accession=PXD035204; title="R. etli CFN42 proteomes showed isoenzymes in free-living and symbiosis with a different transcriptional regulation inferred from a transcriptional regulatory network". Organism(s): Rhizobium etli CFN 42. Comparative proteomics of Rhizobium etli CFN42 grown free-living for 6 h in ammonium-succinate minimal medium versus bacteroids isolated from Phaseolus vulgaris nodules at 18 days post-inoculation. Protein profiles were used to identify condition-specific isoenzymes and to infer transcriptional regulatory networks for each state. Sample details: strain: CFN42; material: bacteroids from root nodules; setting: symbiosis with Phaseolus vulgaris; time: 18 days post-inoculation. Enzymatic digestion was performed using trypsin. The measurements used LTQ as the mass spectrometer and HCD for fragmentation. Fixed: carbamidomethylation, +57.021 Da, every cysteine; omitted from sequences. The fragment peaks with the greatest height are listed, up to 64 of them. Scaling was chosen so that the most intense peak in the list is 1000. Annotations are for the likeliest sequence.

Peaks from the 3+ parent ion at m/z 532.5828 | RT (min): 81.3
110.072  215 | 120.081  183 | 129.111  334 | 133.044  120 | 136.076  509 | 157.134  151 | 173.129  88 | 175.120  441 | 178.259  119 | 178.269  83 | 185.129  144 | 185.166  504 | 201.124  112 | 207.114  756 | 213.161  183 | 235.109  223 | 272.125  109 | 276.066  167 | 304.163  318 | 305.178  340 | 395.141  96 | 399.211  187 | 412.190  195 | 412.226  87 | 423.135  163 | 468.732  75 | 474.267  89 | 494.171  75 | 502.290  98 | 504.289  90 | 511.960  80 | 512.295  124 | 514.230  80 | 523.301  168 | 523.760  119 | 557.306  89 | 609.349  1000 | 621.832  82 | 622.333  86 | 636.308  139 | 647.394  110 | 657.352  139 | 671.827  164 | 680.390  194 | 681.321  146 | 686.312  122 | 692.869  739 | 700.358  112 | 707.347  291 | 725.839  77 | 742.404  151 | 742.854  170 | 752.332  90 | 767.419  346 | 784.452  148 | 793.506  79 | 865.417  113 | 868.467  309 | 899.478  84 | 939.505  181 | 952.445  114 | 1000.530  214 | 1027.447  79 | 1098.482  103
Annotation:
* 175.120 = y1 +R
* 399.211 = y3 +SH
* 512.295 = y4 +L
* 609.349 = y5 +P
* 305.178 = y5^2
* 680.390 = y6 +A
* 767.419 = y7 +S
* 868.467 = y8 +T
* 939.505 = y9 +A
* 681.321 = y12^2 +CDF
* 235.109 = b2 +AY
* 395.141 = b3 +C
* 207.114 = a2
* 173.129 = int. LS-28
* 201.124 = int. LS
* 276.066 = int. CD
* 423.135 = int. CDF
* 494.171 = int. CDFA
* 110.072 = Imm-H
* 120.081 = Imm-F
* 133.044 = Imm-C(cam)
* 136.076 = Imm-Y
Best candidate: AYCDFATSAPLSHR - 99%
PTMs: only the fixed ones; Elemental formula: C69H102N20O22S; Bonds covered: 10 of 13; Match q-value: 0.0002; From protein: Nitrogenase-stabilizing/protective protein NifW (nifW, Q8KLB6); Protein positions: 81-94; Measured neutral mass: 1594.727 Da; Residues whose order the peaks leave open: A1-Y2, D4-F5, S12-H13